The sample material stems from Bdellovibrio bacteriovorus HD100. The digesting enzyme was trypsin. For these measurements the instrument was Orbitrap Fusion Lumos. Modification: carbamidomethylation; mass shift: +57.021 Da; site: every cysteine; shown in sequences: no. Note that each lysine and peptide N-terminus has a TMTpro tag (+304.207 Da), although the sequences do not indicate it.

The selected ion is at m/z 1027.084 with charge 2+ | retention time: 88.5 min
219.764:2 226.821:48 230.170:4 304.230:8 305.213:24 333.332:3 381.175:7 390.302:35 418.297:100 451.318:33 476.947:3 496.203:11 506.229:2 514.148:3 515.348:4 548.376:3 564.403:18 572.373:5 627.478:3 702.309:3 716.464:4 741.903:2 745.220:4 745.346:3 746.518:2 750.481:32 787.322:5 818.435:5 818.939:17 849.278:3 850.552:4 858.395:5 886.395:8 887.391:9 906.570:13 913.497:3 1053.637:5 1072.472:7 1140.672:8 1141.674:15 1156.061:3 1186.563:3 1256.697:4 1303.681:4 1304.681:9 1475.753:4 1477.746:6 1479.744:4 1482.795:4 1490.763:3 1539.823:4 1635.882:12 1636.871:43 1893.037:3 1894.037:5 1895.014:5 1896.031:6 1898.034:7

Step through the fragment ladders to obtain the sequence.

A precursor at m/z 1027.084 with charge 2+ means a neutral mass of 2052.153 Da.

y series, C-terminal residue first, counted from water plus a proton (19.018):
y1 451.318: +432.300 = K(+304.21)
y2 564.403: +113.085 = L/I
y3 750.481: +186.078 = W
y? 906.570: +156.089 = a gap consistent with R, or G + V
y? 1053.637: +147.067 = F
y? 1140.672: +87.035 = S
From: last y ion; to: whole peptide (MH+); difference: 912.49 = an unread stretch

Series: b; read from: N-terminus; start: a proton (1.007):
b1 418.297: +417.290 = L/I with the terminal +304.21
b2 515.348: +97.051 = P
b3 572.373: +57.025 = G
b? 913.497: +341.124 = an unread stretch
b? 1303.681: +390.184 = an unread stretch
MH+ minus water minus the last b ion: 731.47 = an unread stretch

The steps fix LPG{341.124}SF{156.089}WLK, where a mass stands for residues that they leave open. Mass does not tell L from I, so L stands for either.

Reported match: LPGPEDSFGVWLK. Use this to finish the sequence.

PED weighs 341.122, for the gap of 341.124.
GV weighs 156.090, for the gap of 156.089.
Total: 2052.154 Da calculated, 2052.153 Da from the precursor.

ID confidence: confident
Peaks accounted for: b1 at 418.297 | a1 at 390.302 | y1 at 451.318 | y3 at 750.481 | intact tag at 305.213 | y2 at 564.403 | y5 at 906.570 | internal-PGPED at 496.203 | y7 at 1140.672 | internal-PGPE at 381.175 | b3 at 572.373 | y12++ at 818.435 | y6 at 1053.637 | b10 at 1303.681 | b2 at 515.348 | b6 at 913.497